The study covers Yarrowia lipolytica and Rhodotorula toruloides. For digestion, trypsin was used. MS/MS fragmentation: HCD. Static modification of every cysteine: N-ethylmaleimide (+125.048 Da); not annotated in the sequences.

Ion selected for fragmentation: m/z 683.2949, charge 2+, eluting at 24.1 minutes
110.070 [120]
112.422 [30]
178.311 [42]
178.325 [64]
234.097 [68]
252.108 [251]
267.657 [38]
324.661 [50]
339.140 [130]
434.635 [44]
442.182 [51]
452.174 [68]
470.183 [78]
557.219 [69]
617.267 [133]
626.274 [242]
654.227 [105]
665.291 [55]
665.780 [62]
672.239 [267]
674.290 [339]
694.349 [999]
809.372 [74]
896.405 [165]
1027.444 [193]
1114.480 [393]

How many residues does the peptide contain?
Its length is 13 residues.

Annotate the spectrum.
y6+ 694.349
y7+ 809.372
y8+ 896.405
y9+ 1027.444
y10+ 1114.480
y11++ 626.274
b3+ 252.108
b4+ 339.140
b5+ 470.183
b6+ 557.219
b7+ 672.239
y11-H2O++ 617.267
b3-H2O+ 234.097
b5-H2O+ 452.174
b7-H2O+ 654.227
a5+ 442.182
prec-H2O++ 674.290
imm. H 110.070

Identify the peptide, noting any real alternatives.
1. GGHSMSDPGTTYR | high